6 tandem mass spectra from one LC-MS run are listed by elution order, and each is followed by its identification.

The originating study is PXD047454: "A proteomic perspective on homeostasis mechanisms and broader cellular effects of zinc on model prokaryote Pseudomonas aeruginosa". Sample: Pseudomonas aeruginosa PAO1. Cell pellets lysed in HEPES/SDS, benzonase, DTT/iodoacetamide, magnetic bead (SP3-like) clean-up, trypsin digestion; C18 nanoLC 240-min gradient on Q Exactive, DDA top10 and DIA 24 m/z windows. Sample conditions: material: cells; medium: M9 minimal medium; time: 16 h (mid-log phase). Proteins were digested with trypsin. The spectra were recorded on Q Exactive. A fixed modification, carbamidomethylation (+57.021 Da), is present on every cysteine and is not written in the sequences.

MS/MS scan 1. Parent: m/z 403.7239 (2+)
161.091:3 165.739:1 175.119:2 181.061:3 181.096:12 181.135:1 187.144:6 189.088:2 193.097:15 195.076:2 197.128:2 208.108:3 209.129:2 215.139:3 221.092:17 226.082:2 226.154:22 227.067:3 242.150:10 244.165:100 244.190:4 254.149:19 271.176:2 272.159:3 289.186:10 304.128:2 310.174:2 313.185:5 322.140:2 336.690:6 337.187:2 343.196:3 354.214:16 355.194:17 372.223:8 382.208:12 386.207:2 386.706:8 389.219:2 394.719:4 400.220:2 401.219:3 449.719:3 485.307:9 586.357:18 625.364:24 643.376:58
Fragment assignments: y_2 244.165, y_3 372.223, y_4 485.307, y_5 586.357, y_6 643.376, b_2 221.092, b_3 322.140, y_2-H2O 226.154, y_3-H2O 354.214, y_3-NH3 355.194, y_6-H2O 625.364, y_6-H2O++ 313.185, b_3-H2O 304.128, a_2 193.097, prec-H2O++ 394.719, TL-CO internal 187.144, TL-H2O internal 197.128, TL internal 215.139, LQ internal 242.150, GTL-H2O internal 254.149, GTL internal 272.159, TLQ internal 343.196, GTLQ internal 400.220
Interpretation: YGTLQPK
Certainty: very high

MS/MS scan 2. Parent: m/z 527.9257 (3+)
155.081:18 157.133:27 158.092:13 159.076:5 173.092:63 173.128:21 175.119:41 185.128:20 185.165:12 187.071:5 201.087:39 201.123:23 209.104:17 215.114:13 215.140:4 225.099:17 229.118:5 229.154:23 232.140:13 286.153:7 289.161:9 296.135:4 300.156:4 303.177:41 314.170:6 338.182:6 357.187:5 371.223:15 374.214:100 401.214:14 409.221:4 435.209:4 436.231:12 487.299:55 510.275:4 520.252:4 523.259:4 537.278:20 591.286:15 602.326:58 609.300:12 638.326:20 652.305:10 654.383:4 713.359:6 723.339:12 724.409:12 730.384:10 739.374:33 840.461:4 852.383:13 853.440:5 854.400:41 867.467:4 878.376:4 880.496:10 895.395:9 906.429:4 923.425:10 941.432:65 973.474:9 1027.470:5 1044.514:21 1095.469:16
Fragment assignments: y_1 175.119, y_2 232.140, y_3 303.177, y_4 374.214, y_5 487.299, y_6 602.326, y_7 730.384, y_9 973.474, y_10 1044.514, y_11++ 591.286, b_2 201.087, b_3 314.170, b_6 609.300, b_7 723.339, b_8 852.383, b_10 1095.469, y_1-NH3 158.092, y_2-NH3 215.114, y_3-NH3 286.153, y_4-NH3 357.187, y_7-NH3 713.359, y_10-NH3 1027.470, b_5-H2O 520.252, a_2 173.092, LA-CO internal 157.133, LA internal 185.128, HA internal 209.104, SH internal 225.099, DL internal 229.118, SHA internal 296.135, DLA internal 300.156, LSH internal 338.182, LSHA internal 409.221
Interpretation: AELSHANEQDLAAGR
Certainty: very high
Another precursor seems to contribute: ISDTTTFGGR/2 at m/z 527.76, with b_2 201.123, y_3 289.161, y_4 436.231, y_5 537.278, y_6 638.326, y_7 739.374, y_8 854.400, y_9 941.432

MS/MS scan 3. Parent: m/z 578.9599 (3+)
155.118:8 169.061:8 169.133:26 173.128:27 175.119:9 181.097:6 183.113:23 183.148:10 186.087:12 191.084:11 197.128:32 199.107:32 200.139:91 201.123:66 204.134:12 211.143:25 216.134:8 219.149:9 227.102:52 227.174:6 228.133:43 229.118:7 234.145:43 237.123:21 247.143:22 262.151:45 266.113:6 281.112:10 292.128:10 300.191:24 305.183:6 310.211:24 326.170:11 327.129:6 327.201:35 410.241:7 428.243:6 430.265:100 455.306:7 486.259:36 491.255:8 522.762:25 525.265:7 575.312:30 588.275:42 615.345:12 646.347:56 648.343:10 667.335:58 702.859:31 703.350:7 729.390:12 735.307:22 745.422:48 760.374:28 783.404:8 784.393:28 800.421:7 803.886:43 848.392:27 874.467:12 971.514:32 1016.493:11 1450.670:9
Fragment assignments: y_2 234.145, y_4 430.265, y_6 615.345, y_7 729.390, y_8 800.421, y_10 1016.493, b_2 228.133, b_3 327.201, b_4 428.243, y_2-H2O 216.134, y_8-NH3 783.404, b_4-H2O 410.241, a_2 200.139
Interpretation: NLVTYQTDANGQPVSK
Certainty: very high

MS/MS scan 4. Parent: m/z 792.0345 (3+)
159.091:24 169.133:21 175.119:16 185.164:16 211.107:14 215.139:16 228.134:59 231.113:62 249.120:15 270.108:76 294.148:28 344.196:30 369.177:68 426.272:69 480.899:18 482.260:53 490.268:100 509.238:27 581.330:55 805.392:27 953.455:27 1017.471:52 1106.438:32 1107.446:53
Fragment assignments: y_2 294.148, y_4 490.268, y_6 805.392, y_8 1017.471, y_8++ 509.238, b_2 228.134, y_4-CH4SO 426.272, b_2-NH3 211.107, PGD internal 270.108, PGDV internal 369.177, PGDVL internal 482.260, PGDVLV internal 581.330, imm W 159.091
Interpretation: VQPGDVLVSDMTDPDWEPVM[+15.9949]K
Certainty: high

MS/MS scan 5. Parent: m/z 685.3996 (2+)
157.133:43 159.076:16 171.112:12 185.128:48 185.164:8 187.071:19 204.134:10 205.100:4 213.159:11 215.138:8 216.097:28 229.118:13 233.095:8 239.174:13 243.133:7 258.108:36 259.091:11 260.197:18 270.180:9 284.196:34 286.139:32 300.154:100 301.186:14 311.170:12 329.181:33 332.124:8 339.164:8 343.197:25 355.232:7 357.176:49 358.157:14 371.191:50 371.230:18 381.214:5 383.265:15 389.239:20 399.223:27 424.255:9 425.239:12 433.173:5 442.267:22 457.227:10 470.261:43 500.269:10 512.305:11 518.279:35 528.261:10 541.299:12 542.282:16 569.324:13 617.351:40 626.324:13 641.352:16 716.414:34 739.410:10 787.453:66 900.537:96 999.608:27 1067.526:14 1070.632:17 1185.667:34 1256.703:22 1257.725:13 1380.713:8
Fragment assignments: y_2 260.197, y_3 389.239, y_4 518.279, y_5 617.351, y_6 716.414, y_7 787.453, y_8 900.537, y_9 999.608, y_10 1070.632, y_11 1185.667, y_12 1256.703, b_2 185.128, b_3 300.154, b_4 371.191, b_5 470.261, y_3-H2O 371.230, y_4-H2O 500.269, a_2 157.133, a_4 343.197, a_5 442.267, AD-CO internal 159.076, AV internal 171.112, VL-CO internal 185.164, AD internal 187.071, VL internal 213.159, EL-CO internal 215.138, VE internal 229.118, EL internal 243.133, ADA internal 258.108, EE internal 259.091, AVV internal 270.180, AVL internal 284.196, DAV internal 286.139, AVLA internal 355.232, ADAV internal 357.176, VLAV internal 383.265, DAVL internal 399.223, VVEE internal 457.227
Interpretation: IADAVLAVVEELK
Certainty: very high

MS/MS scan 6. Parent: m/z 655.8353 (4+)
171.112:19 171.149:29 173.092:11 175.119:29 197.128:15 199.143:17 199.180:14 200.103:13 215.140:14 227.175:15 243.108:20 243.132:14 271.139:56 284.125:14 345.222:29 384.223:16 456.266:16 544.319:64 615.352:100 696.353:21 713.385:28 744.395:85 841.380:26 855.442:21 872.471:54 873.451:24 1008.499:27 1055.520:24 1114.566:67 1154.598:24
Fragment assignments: y_1 175.119, y_3 345.222, y_5 544.319, y_6 615.352, y_7 744.395, y_8 872.471, y_10 1114.566, b_2 199.143, b_7 713.385, y_8-NH3 855.442, b_7-NH3 696.353, a_2 171.149, GI internal 171.112, AQ internal 200.103, NQ internal 243.108, AAQ internal 271.139, NGIV internal 384.223
Interpretation: VVTENGIVYMMGLVNQQEAAQAVR
Certainty: high